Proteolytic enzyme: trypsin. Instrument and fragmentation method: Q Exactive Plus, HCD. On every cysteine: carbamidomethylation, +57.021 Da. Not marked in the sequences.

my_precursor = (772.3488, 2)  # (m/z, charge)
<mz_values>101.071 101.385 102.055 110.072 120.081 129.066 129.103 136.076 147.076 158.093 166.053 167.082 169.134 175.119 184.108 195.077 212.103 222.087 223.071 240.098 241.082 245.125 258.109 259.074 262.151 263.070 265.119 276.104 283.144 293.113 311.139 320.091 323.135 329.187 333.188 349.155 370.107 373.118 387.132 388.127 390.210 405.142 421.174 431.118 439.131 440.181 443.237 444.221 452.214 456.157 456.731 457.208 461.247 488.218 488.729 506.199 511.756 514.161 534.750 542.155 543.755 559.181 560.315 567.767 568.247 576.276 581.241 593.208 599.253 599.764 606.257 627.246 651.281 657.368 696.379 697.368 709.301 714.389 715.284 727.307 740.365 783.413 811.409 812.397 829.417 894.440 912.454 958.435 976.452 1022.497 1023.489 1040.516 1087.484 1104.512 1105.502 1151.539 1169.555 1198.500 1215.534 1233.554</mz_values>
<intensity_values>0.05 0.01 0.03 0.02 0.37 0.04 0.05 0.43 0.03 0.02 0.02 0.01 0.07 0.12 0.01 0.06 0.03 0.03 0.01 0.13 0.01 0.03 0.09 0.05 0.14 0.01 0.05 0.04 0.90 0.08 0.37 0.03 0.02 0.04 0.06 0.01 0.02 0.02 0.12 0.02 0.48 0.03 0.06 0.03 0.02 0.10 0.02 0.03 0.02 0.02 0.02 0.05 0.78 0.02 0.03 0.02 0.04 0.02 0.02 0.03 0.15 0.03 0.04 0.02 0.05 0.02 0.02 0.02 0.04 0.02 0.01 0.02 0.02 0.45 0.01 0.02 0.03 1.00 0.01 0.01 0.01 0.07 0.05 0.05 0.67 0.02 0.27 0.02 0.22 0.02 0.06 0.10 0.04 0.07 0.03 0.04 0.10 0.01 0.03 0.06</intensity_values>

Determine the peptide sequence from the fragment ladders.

The 2+ precursor ion, m/z 772.3488, has neutral mass 1542.683 Da.

The y ladder begins at 19.018 (water plus a proton) and is read from the C-terminus:
y1 175.119: +156.101 = R
y2 262.151: +87.032 = S
y3 333.188: +71.037 = A
y4 390.210: +57.022 = G
y5 461.247: +71.037 = A
y6 560.315: +99.068 = V
y7 657.368: +97.053 = P
y8 714.389: +57.021 = G
y9 829.417: +115.028 = possibly D
y10 976.452: +147.035 = M(+15.99)
y11 1104.512: +128.060 = Q
y12 1233.554: +129.042 = E
Last y ion to whole peptide (MH+): 310.14 = a gap that could be F + Y

b series, N-terminal end first, starting from the mass of a proton (1.007):
b2 311.139: +310.132 = a gap that could be F + Y
b3 440.181: +129.042 = E

Sequence with mass gaps: (310.132 Da)EQM[+15.9949](115.028 Da)GPVAGASR.

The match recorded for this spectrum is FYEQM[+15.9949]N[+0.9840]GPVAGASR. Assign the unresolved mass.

310.132 Da is FY, whose residues add up to 310.132.
115.028 Da is N[+0.9840], whose residues add up to 115.027.
Total: 1542.677 Da calculated, 1542.683 Da from the precursor.

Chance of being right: 99%
Labelled peaks: y8 714.389, a2 283.144, y5 461.247, y9 829.417, y4 390.210, y7 657.368, immonium Y 136.076, b2 311.139, immonium F 120.081, y10-CH4SO 912.454, y10 976.452, y11-H2O^2+ 543.755, y2 262.151, int. EQ-H2O 240.098, int. EQM[+15.9949]-H2O 387.132, y1 175.119, y11-CH4SO 1040.516, b3 440.181, y12-CH4SO 1169.555, int. EQ 258.109, int. YE 293.113, y11 1104.512, y3 333.188, y12 1233.554, int. YEQ 421.174, int. YE-CO 265.119, y9-H2O 811.409, y9-NH3 812.397, immonium Q 101.071, int. AG 129.066, y7^2+ 329.187, y11-NH3 1087.484, y6 560.315, int. QM[+15.9949] 276.104, y10^2+ 488.729, int. EQM[+15.9949] 405.142, int. M[+15.9949]N[+0.9840]G 320.091, y5-NH3 444.221, immonium E 102.055, y2-NH3 245.125, y12-H2O 1215.534, y10-CH4SO^2+ 456.731, b5-CH4SO 651.281, y8-NH3 697.368, y10-H2O 958.435, y5-H2O 443.237, y1-NH3 158.093, y8-H2O 696.379, int. M[+15.9949]N[+0.9840] 263.070